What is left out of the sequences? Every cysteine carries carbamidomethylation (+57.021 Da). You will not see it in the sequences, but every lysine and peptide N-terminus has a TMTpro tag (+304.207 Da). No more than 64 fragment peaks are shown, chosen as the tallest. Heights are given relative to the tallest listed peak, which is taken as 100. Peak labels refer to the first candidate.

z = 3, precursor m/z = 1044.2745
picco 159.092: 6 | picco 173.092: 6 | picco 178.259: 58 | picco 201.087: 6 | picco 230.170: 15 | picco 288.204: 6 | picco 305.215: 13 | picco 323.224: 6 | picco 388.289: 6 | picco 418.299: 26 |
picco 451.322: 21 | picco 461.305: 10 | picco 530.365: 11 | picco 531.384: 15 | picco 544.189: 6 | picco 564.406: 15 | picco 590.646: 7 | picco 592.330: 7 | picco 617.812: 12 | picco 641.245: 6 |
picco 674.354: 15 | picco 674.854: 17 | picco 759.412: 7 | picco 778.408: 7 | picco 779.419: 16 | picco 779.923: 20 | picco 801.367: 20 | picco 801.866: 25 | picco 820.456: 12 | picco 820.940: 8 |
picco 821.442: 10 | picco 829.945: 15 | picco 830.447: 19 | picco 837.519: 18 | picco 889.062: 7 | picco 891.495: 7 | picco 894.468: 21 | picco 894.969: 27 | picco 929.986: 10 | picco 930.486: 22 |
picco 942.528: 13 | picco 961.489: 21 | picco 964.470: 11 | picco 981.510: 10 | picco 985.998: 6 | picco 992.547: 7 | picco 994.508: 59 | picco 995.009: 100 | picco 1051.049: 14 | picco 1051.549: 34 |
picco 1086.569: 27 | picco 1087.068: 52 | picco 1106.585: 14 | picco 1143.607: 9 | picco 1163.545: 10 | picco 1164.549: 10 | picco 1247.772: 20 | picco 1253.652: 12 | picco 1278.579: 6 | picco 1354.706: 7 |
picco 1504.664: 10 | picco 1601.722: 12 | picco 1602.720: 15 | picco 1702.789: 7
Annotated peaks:
y1: 451.322
y2: 564.406
y4: 837.519
y8: 1247.772
y10^2: 889.062
b1: 418.299
b2: 531.384
b4: 820.456
b5: 891.495
b6: 992.547
b7: 1106.585
b8: 1253.652
b9: 1354.706
b11^2: 942.528
immonium W: 159.092
whole tag: 305.215
Peptide: LICEATNFTPKPITVSWLK
Assignment confidence: firm, 99%
Modified residues: only the fixed ones
Molecular formula: C127[13C]21H239N27[15N]6O37S
Precursor mass error: -2.1 ppm
Matched intensity: 20%
Bonds covered: 12 of 18
Organism: Mus musculus
Observed mass: 3129.802 Da

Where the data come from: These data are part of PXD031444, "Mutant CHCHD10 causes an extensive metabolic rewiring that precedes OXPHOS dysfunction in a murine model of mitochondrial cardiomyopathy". Sample source (organism): Mus musculus. Sample conditions: material: heart. Protein digestion was performed with trypsin. Spectra were recorded on Orbitrap Fusion Lumos using HCD fragmentation.